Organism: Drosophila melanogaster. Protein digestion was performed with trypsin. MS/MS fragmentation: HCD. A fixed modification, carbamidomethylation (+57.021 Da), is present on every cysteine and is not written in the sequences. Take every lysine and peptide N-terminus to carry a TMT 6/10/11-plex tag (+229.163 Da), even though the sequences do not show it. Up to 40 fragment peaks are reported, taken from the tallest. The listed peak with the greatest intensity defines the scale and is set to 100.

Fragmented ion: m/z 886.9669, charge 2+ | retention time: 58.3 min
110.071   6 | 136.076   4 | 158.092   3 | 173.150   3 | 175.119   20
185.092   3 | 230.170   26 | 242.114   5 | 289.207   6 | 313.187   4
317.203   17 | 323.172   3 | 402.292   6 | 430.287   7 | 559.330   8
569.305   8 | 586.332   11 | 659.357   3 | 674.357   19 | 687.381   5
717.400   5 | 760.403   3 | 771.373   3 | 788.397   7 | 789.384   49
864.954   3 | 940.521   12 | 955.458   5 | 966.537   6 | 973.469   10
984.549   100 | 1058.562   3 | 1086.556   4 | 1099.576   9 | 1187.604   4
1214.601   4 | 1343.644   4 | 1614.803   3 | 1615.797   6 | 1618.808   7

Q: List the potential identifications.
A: SIEDDPSITPGSVAR
Conf.: high, 99%
Other possibilities: n/a

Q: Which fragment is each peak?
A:
m/z 158.092: y1-NH3
m/z 175.119: y1
m/z 185.092: int(PS)
m/z 230.170: whole tag
m/z 242.114: int(PGS)
m/z 289.207: a1
m/z 317.203: b1
m/z 402.292: a2
m/z 430.287: b2
m/z 559.330: b3
m/z 569.305: y6-NH3
m/z 586.332: y6
m/z 674.357: b4
m/z 687.381: y7
m/z 771.373: b5-H2O
m/z 789.384: b5
m/z 955.458: b7-H2O
m/z 966.537: y10-H2O
m/z 973.469: b7
m/z 984.549: y10
m/z 1058.562: a8
m/z 1086.556: b8
m/z 1099.576: y11
m/z 1187.604: b9
m/z 1214.601: y12
m/z 1343.644: y13